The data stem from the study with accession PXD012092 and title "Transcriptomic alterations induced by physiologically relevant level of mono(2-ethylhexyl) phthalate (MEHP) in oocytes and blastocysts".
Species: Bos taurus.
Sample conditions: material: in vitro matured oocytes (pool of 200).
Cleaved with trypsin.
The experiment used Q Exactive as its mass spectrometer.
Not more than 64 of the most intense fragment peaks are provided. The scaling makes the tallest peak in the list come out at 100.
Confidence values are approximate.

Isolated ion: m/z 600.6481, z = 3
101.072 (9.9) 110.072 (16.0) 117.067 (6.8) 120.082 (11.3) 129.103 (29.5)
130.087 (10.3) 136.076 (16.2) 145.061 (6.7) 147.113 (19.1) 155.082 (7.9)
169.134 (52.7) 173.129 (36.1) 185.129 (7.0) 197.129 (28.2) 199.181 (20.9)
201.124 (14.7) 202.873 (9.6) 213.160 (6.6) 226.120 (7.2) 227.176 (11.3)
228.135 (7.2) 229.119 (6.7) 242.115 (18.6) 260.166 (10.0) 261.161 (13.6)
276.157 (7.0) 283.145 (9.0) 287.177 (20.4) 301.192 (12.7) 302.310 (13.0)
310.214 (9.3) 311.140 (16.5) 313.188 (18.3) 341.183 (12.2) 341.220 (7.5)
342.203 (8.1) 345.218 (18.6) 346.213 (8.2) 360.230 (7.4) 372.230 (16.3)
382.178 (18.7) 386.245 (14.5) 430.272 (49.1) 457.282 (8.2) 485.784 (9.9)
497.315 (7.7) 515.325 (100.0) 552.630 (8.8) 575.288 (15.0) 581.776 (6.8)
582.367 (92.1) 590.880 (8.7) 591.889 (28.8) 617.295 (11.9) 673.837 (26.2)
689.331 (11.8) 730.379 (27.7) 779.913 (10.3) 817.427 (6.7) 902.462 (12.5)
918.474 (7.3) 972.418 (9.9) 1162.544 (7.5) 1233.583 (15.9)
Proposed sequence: SGPVILADETKNPAMEK
Certainty: firm, 99%
Chemical formula: C77H130N20O27S
Monoisotopic mass: 1798.9135 Da
Mass error: +5.0 ppm
Share of listed intensity explained: 27%
Cleavages seen: 12 of 16
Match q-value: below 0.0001
Taxon: Bos taurus
Measured neutral mass: 1798.922 Da
Stretches of unproven order: S1-G2, D8-E9, P13-M15
What each peak is: 117.07 a2, 129.10 y1-H2O, 130.09 y1-NH3, 145.06 b2, 147.11 y1, 242.12 b3, 276.16 y2, 310.21 int(PVI), 313.19 a4, 341.18 b4, 552.63 y15+++, 575.29 y5, 581.78 y10++, 617.30 y11++, 673.84 y12++, 689.33 y6, 730.38 y13++, 779.91 y14++, 817.43 y7, 918.47 y8, 1162.54 y10, 1233.58 y11